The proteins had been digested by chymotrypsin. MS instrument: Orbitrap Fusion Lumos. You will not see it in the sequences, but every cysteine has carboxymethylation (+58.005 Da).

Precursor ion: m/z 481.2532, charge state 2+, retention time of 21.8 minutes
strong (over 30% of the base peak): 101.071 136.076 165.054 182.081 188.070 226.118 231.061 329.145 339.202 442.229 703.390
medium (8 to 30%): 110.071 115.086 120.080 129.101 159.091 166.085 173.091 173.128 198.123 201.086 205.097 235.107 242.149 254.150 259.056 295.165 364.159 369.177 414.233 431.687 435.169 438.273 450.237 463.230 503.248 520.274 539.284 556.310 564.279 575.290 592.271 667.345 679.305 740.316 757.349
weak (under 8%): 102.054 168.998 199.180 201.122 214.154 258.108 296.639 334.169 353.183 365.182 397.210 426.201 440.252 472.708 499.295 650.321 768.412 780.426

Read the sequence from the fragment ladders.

Since the precursor at m/z 481.2532 has charge 2+, its neutral mass is 960.492 Da.

y ions read from the C-terminal end; the starting point is water plus a proton (19.018):
y1 182.081: +163.063 = Y
y2 295.165: +113.084 = L/I
y4 520.274: +225.109 = a gap (could be P + Q, in either order)
Going from the last y ion to the whole peptide (MH+): 441.23 = a gap, left open

b fragments, read from the N-terminus, starting with one proton (1.007):
b2 201.086: +200.079 = a gap (could be A + E, in either order)
b3 329.145: +128.059 = Q
b4 442.229: +113.084 = L/I
b5 539.284: +97.055 = P
b6 667.345: +128.061 = Q
b7 780.426: +113.081 = L/I
Spacing between the final b ion and MH+ minus water: 163.06 = Y

Together the steps give {200.079}QLPQLY, with each open stretch written as its mass. L is written for L/I.

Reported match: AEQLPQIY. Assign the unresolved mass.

200.079 Da is AE, whose residues add up to 200.080.
The peptide's calculated mass is 960.492 Da.

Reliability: near certain, 99%
Annotation: y1 = 182.081, b3 = 329.145, b4 = 442.229, immonium Y = 136.076, int. QLP = 339.202, immonium Q = 101.071, b2 = 201.086, b6 = 667.345, y4 = 520.274, y2 = 295.165, a2 = 173.091, a4 = 414.233, b5 = 539.284, y4-NH3 = 503.248, b7 = 780.426, b6-NH3 = 650.321, immonium E = 102.054